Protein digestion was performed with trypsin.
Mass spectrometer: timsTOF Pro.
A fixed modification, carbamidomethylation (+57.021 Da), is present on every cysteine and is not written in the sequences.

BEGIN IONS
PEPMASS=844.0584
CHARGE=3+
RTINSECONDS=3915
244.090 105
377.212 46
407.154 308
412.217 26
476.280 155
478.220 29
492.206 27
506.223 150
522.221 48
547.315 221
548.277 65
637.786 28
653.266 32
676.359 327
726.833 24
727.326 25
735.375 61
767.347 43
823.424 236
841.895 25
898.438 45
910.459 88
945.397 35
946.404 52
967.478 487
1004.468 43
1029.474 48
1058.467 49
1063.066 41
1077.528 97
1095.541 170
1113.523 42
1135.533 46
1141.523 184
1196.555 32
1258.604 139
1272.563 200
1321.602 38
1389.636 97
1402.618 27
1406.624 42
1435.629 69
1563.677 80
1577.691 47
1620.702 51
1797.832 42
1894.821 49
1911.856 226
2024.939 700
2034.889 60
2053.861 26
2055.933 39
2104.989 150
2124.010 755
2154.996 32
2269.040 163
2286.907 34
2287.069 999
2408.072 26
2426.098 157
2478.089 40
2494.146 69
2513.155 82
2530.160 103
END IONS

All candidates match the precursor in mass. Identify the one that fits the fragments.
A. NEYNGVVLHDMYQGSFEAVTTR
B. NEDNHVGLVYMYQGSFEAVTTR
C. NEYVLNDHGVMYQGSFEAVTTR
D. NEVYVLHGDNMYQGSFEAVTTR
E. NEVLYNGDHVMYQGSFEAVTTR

C (NEYVLNDHGVMYQGSFEAVTTR).

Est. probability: 99%
Peak labels:
y20+: 2287.069
y19+: 2124.010
y18+: 2024.939
y9+: 967.478
y6+: 676.359
b3+: 407.154
y7+: 823.424
y17+: 1911.856
y5+: 547.315
b11+: 1272.563
b10+: 1141.523
y10+: 1095.541
y20-H2O+: 2269.040
y4+: 476.280
b4+: 506.223
y11+: 1258.604
b2+: 244.090
prec+: 2530.160
y12+: 1389.636
y10-H2O+: 1077.528
y8+: 910.459
b13+: 1563.677
b12+: 1435.629
y10++: 548.277
b14+: 1620.702
y17-NH3+: 1894.821
y3+: 377.212
y20-NH3++: 1135.533
y18-NH3++: 1004.468
a10+: 1113.523
y7++: 412.217
y15++: 841.895